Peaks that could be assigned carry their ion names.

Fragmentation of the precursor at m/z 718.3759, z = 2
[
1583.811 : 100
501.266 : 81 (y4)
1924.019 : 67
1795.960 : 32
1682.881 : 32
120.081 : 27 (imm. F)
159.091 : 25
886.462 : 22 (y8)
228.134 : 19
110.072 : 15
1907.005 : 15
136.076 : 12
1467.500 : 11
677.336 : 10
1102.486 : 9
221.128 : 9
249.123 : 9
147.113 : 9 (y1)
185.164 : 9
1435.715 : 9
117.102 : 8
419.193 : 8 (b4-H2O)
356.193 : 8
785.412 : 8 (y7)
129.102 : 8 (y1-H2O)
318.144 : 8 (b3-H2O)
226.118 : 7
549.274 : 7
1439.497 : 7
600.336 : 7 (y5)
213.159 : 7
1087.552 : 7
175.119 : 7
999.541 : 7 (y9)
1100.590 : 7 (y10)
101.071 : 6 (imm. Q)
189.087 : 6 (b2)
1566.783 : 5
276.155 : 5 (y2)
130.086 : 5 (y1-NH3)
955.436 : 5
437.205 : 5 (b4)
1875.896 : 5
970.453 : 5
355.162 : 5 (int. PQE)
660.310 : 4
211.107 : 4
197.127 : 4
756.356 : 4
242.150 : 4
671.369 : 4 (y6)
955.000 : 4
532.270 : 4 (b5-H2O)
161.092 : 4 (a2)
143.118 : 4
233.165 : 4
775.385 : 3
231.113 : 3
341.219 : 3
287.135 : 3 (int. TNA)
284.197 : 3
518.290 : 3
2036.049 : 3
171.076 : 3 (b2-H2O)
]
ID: STFTLTNAVPQEK
Confidence: confident, 99%
Mods: none | Elemental formula: C63H102N16O22 | Monoisotopic mass: 1434.7355 Da | Error: +1.2 ppm | Matched intensity: 32% | Species: Danio rerio | Residues whose order the peaks leave open: S1-T2, P10-Q11

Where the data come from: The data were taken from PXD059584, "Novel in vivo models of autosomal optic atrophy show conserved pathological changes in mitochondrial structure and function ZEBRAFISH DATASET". This sample is of Danio rerio origin. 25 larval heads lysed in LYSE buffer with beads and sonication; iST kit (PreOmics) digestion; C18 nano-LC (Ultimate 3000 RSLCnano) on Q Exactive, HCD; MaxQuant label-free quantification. Conditions of this sample: material: larval heads. Enzyme used for proteolysis: trypsin. Acquired on Q Exactive. Note that fragments of known charge are reported as if singly charged.